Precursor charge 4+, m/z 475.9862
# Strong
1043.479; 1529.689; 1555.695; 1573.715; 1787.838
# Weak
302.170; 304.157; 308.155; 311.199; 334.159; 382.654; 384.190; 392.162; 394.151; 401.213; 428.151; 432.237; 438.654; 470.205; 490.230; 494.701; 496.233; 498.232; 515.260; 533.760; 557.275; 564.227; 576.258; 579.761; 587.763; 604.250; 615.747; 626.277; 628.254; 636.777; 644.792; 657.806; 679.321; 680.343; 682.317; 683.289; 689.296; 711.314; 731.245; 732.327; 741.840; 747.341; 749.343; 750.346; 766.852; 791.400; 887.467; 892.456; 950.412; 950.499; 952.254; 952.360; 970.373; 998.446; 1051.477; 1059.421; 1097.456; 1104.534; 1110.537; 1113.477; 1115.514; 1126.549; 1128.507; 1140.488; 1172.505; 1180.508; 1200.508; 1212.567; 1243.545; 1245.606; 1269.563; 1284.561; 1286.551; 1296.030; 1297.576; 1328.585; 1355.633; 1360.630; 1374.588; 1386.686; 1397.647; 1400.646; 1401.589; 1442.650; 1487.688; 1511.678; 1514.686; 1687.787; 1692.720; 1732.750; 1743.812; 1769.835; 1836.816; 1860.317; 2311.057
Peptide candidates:
#1 ITISSLQDLTLYNPER + a calcium ion in place of two protons (+37.947 Da) (site open) (confidence 90%)
Protein: Insulin-like growth factor 2 mRNA-binding protein 1 (IGF2BP1, Q9NZI8) | Protein's organism: Homo sapiens | Observed mass: 1899.916 Da
Identified fragments:
y(2) 304.157
y(3) 401.213
y(4) 515.260
y(6) 791.400
y(7) 892.456
y(9)^2 579.761
y(10) 1286.551
y(13) 1573.715
y(15) 1787.838
b(10) 1110.537
b(12) 1386.686
y(3)-NH3 384.190
y(4)-NH3 498.232
y(9)-H2O 1140.488
y(10)-NH3 1269.563
y(13)-H2O 1555.695
y(15)-H2O 1769.835
int TIS 302.170

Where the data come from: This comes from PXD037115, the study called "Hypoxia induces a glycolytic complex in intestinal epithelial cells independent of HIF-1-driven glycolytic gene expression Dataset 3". The sample is from Homo sapiens. The study asks how hypoxia promotes glycolysis beyond HIF-1-driven transcription of glycolytic enzymes. Rate-limiting glycolytic enzymes were immunoprecipitated from Caco-2 intestinal epithelial cells kept in normoxia or hypoxia (1% O2), and their interactomes were analysed by mass spectrometry. The sample: strain: Caco-2; material: cells. Protease used: trypsin. Source instrument: Q Exactive. These are deconvoluted peaks, so an ion of higher charge, the precursor included, can appear at its 1+ m/z.